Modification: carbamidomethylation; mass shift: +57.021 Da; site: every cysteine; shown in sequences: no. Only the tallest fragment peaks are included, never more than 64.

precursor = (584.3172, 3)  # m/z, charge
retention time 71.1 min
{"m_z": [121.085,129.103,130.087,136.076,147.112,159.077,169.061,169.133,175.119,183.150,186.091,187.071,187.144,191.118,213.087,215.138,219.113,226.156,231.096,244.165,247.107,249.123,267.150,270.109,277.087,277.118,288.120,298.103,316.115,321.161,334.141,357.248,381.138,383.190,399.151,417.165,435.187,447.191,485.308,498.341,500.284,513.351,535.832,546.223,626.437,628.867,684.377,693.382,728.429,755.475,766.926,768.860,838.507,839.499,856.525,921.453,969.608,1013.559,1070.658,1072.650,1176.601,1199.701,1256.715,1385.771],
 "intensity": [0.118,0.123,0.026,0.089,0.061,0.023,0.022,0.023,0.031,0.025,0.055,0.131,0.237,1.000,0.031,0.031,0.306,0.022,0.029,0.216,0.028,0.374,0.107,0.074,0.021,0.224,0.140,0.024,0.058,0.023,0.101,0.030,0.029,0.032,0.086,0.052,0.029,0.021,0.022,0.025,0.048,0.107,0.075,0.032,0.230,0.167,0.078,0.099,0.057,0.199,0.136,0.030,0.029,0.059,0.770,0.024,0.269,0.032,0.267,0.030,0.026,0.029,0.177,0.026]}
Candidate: AFFEGETITEIRLPK
Certainty: 99%
Close rivals: none in contention
Molecular formula: C81H127N19O24 | Calculated mass: 1749.9301 Da | Mass error: -0.2 ppm | Matched intensity: 86% | Backbone bonds with an ion: 13 of 14 | Order not fixed by the main ion series: A1-F2
Annotated peaks: a2 191.118, y7 856.525, int. FE-CO 249.123, b2 219.113, y8 969.608, y9 1070.658, int. TI-CO 187.144, y5 626.437, int. FE 277.118, y2 244.165, y6 755.475, y11 1256.715, y11^2 628.867, int. GET 288.120, y13^2 766.926, int. EG 187.071, y1-H2O 129.103, y4 513.351, int. FEG 334.141, y12^2 693.382, y12-H2O^2 684.377, y9^2 535.832, int. GET-H2O 270.109, y1 147.112, y7-NH3 839.499, int. EGE 316.115, int. TEIR 500.284, int. ET-H2O 213.087, int. TI 215.138, y3 357.248, y7-H2O 838.507, y10 1199.701, int. ET 231.096, y12 1385.771, y1-NH3 130.087, int. EGE-H2O 298.103, int. EG-CO 159.077, y2-H2O 226.156, y8^2 485.308, int. EG-H2O 169.061

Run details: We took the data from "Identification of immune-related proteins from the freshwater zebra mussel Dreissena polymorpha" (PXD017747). The sample originates from Dreissena polymorpha. Hemolymph centrifuged into hemocytes (Tri-reagent extraction) and plasma (acetone precipitation); short SDS-PAGE migration, single band, trypsin digestion; nanoLC C18 90 min gradient, Q Exactive HF data-dependent Top20, spectral counting. Enzyme used for proteolysis: trypsin. Spectra from Q Exactive HF.